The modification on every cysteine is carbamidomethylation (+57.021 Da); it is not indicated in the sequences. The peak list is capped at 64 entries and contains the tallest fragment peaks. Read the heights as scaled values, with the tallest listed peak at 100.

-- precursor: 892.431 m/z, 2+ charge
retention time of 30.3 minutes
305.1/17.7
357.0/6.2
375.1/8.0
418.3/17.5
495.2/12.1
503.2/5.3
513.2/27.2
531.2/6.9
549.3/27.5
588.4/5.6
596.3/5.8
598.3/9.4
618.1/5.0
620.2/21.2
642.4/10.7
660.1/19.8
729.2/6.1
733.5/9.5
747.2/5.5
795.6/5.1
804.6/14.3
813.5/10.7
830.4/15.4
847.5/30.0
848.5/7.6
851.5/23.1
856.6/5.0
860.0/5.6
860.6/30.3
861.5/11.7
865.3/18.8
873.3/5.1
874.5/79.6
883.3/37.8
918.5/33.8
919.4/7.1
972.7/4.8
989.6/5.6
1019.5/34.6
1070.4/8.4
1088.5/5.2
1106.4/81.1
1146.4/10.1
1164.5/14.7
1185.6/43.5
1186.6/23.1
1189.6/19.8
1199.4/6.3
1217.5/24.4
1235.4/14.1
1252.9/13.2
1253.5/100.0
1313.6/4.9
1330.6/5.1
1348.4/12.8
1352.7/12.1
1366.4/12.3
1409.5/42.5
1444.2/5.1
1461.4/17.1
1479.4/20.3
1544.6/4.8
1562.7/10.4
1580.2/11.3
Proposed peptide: TGTDGVM[Oxidation]STANLAMLTGK (0.99)
Modifications: oxidation on M7; Elemental formula: C72H126N20O28S2; Intensity explained: 62%; Backbone bonds with an ion: 13 of 17; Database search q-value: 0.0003; Protein's organism: Acetobacterium wieringae; Measured neutral mass: 1782.847 Da; Residues whose order the peaks leave open: T1-G2, T3-D4, T16-K18
Assignments:
y(3) 305.1
b(4)-H2O 357.0
b(4) 375.1
y(4) 418.3
a(6) 503.2
b(6)-H2O 513.2
y(5) 549.3
y(6) 620.2
b(7)-H2O 660.1
y(7) 733.5
b(8)-H2O 747.2
y(16)-H2O^2 804.6
y(16)^2 813.5
y(8)-NH3 830.4
y(8) 847.5
y(8)+i 848.5
prec-H2O^2 883.3
y(9) 918.5
y(10) 1019.5
y(11)-H2O 1088.5
y(11) 1106.4
b(12)-H2O 1146.4
b(12) 1164.5
b(13)-H2O 1217.5
b(13) 1235.4
y(12) 1253.5
b(14)-H2O 1348.4
y(13) 1352.7
b(14) 1366.4
y(14) 1409.5
b(15) 1479.4
b(16)-H2O 1562.7

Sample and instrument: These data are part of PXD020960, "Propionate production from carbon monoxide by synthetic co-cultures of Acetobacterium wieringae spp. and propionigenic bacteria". Organisms in this study: Acetobacterium wieringae and Anaerotignum neopropionicum DSM 3847. The study asks how a synthetic co-culture of the carboxydotrophic acetogen Acetobacterium wieringae strain JM and the propionigenic Anaerotignum neopropionicum converts carbon monoxide into propionate. Co-cultures grown on CO with acetate were sampled for proteomics at the acetogenic phase (day 4) and at later propionigenic phases (days 11 and 15); gel lanes were cut into slices and measured separately. The enzyme used for digestion was trypsin. The peptide ions were fragmented by CID; the mass spectrometer was LTQ Orbitrap. Fragments were measured at unit resolution, so match them within 0.5 m/z.